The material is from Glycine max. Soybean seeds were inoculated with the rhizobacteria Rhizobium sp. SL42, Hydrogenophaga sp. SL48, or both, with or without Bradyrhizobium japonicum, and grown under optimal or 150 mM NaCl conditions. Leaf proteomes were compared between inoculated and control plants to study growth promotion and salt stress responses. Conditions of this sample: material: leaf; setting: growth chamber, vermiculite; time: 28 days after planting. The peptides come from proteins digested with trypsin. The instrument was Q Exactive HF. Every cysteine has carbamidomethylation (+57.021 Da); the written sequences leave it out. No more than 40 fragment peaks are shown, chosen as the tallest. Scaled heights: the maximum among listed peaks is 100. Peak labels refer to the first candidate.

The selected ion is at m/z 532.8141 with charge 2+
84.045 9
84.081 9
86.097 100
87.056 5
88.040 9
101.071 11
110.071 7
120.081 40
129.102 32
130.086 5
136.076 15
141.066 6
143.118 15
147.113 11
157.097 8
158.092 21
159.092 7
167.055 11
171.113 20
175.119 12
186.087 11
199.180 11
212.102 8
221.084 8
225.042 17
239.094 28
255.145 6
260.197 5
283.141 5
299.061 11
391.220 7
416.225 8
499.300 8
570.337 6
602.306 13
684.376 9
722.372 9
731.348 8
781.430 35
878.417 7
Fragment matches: 175.119: y1 +R; 499.300: y4 +PNL; 570.337: y5 +A; 684.376: y6 +N; 781.430: y7 +P; 391.220: y7²⁺; 171.113: b2 +AV; 158.092: y1-NH3; 143.118: a2; 212.102: PN internal; 283.141: PNA internal; 86.097: imm(L/I); 87.056: imm(N)
Possible identities: {"AVIPNAPNLR": "almost certain"}
Calculated monoisotopic mass: 1063.6138 Da
Mass error: -0.2 ppm
Order not fixed by the main ion series: A1-V2, P7-L9
Apparently also in the isolation window: NAFEWGSPR, 2+, precursor 532.25. Ions: 186.087: b2; 416.225: y4; 602.306: y5; 731.348: y6; 878.417: y7